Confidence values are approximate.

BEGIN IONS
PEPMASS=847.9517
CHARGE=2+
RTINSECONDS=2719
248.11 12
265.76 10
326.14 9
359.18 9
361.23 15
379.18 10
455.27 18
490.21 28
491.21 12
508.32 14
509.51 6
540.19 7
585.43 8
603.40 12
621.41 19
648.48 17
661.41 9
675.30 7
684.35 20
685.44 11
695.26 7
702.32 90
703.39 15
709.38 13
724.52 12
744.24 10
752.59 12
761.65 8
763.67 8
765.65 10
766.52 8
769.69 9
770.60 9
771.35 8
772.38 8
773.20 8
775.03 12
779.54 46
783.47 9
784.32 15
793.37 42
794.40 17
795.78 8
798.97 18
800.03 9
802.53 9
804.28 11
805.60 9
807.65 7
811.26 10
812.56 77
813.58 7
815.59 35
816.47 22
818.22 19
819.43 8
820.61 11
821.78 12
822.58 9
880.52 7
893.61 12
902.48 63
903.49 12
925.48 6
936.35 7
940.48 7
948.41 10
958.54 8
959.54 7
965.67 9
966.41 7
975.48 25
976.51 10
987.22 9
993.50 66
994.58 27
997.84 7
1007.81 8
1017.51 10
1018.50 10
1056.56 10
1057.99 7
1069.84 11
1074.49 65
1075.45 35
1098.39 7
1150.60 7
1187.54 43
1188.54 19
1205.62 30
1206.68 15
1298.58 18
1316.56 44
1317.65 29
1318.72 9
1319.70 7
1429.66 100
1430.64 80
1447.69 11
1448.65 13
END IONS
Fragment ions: {"702.32": "y6", "815.59": "y7", "902.48": "y8", "1017.51": "y9", "1074.49": "y10", "1187.54": "y11", "1316.56": "y12", "1429.66": "y13", "779.54": "y14^2+", "379.18": "b3", "508.32": "b4", "621.41": "b5", "793.37": "b7", "880.52": "b8", "993.50": "b9", "1205.62": "b11", "1447.69": "b13", "724.52": "b13^2+", "775.03": "b14^2+", "359.18": "y3-18", "684.35": "y6-18", "585.43": "y11-18^2+", "1298.58": "y12-18", "361.23": "b3-18", "661.41": "b6-17", "975.48": "b9-18", "248.11": "y2 or b2-18", "490.21": "y4 or b4-18", "603.40": "b5-18 or b11^2+", "509.51": "b4 iso1", "685.44": "y6-18 iso1", "703.39": "y6 iso1", "794.40": "b7 iso1", "816.47": "y7 iso1", "903.49": "y8 iso1", "994.58": "b9 iso1", "1075.45": "y10 iso1", "1206.68": "b11 iso1", "1317.65": "y12 iso1", "1430.64": "y13 iso1"}
Peptide candidates:
- HKIELGDSLPDLETK: 99%
PTMs: none
Chemical formula: C74H123N19O26
Error: +0.1 ppm
Source protein: Methyltransferase (TCDM_08293, V5D8K9)
Position in protein: 98-112
Measured neutral mass: 1693.889 Da
Stretches of unproven order: P10-D11, L12-E13

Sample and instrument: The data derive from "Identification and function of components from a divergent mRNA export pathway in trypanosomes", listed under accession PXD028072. Origin (species): Trypanosoma cruzi Dm28c. Sample details: strain: Dm28c; genotype: wild type. Protease used: trypsin. What were the spectra measured on? LTQ Orbitrap XL ETD. Fragment masses are of low resolution, good to about 0.5 m/z.